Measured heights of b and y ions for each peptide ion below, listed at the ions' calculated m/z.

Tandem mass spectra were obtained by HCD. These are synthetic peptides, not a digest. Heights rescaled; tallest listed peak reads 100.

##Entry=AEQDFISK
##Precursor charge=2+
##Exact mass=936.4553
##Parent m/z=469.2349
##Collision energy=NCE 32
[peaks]
147.113 19 (y1)
201.087 65 (b2)
234.145 100 (y2)
347.229 35 (y3)
369.195 3 (y6^2+)
494.297 41 (y4)
609.324 57 (y5)
737.383 81 (y6)
866.425 11 (y7)
$$$$

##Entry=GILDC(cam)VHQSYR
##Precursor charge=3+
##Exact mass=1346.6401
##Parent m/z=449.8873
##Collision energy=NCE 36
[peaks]
171.113 19 (b2)
175.119 24 (y1)
338.182 8 (y2)
345.670 43 (y5^2+)
395.204 8 (y6^2+)
425.214 37 (y3)
475.219 16 (y7^2+)
532.733 23 (y8^2+)
553.273 66 (y4)
589.275 6 (y9^2+)
690.332 100 (y5)
789.400 25 (y6)
949.431 14 (y7)
1064.458 8 (y8)
$$$$

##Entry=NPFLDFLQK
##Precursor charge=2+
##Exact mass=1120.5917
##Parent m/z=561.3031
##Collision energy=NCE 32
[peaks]
147.113 34 (y1)
212.103 23 (b2)
275.171 33 (y2)
359.171 31 (b3)
388.255 23 (y3)
455.755 2 (y7^2+)
472.255 3 (b4)
504.282 65 (y8^2+)
535.324 43 (y4)
587.282 4 (b5)
650.351 98 (y5)
734.351 5 (b6)
763.435 100 (y6)
847.435 2 (b7)
910.503 46 (y7)
1007.556 5 (y8)
$$$$

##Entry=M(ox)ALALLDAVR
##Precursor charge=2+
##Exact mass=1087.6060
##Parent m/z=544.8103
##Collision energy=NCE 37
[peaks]
175.119 24 (y1)
219.080 59 (b2)
274.187 3 (y2)
332.164 50 (b3)
345.224 53 (y3)
379.232 3 (y7^2+)
403.201 8 (b4)
460.251 20 (y4)
573.336 37 (y5)
686.420 49 (y6)
757.457 100 (y7)
870.541 50 (y8)
941.578 14 (y9)
$$$$